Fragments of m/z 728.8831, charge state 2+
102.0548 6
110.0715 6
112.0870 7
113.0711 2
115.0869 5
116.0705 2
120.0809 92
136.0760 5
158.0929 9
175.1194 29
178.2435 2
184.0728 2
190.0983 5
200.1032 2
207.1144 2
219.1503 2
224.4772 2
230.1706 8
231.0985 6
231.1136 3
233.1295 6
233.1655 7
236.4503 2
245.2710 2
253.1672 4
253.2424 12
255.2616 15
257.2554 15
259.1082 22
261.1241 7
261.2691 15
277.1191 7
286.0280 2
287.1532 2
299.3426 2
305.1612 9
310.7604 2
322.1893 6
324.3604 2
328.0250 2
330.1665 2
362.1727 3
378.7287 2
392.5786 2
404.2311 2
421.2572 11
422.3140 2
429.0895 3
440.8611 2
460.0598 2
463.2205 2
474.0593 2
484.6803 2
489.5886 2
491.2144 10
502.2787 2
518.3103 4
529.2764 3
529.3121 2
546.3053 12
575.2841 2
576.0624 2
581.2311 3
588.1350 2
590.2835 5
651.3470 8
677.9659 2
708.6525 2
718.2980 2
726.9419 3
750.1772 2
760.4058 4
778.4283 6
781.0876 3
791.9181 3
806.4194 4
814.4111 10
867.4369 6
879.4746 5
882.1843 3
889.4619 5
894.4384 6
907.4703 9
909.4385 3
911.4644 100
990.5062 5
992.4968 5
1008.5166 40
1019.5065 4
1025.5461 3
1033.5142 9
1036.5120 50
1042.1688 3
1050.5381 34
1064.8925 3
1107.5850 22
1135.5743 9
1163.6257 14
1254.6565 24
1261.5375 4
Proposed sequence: (ac)-SFIRPYTEVFR, 99%
Mods: acetylation on the N-terminus
Chemical formula: C69H101N17O18
Theoretical neutral mass: 1455.7510 Da
Mass error: +0.4 ppm
Intensity explained: 70%
Cleavages seen: 8 of 10
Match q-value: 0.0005
Protein: NADH dehydrogenase [ubiquinone] 1 alpha subcomplex subunit 12 (MGAL_10B021962, A0A8B6F1J8)
Protein positions: 2-12
Annotation: {"y7": 911.4644, "imm. F": 120.0809, "b8": 1036.5120, "a8": 1008.5166, "y8-17": 1050.5381, "y1": 175.1194, "b2-18": 259.1082, "a9": 1107.5850, "y9-17": 1163.6257, "b4": 546.3053, "y3": 421.2572, "internal-PYTE": 491.2144, "y6": 814.4111, "b7": 907.4703, "y2-17": 305.1612, "y1-17": 158.0929, "b9": 1135.5743, "y5": 651.3470, "imm. R-17": 112.0870, "internal-PY": 261.1241, "b2": 277.1191, "y7-17": 894.4384, "internal-PY-28": 233.1295, "a1": 102.0548, "a6": 778.4283, "y2": 322.1893, "internal-TE": 231.0985, "b7-18": 889.4619, "imm. Y": 136.0760, "a7": 879.4746, "internal-PYTEV": 590.2835, "b6": 806.4194, "a4": 518.3103, "internal-PYT": 362.1727, "b4-17": 529.2764, "y3-17": 404.2311, "internal-TEV": 330.1665}

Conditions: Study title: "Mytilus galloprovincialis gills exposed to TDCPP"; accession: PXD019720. This sample is of Mytilus galloprovincialis origin. The sample: run type: fraction series; material: gills; mixed conditions: control, solvent control (acetone) and TDCPP 10 µg/L at 7 and 28 days; extract: high pH reversed-phase peptide fraction; fraction: fraction 5. Proteins were cut into peptides with trypsin. Mass spectrometer used: LTQ Orbitrap Elite.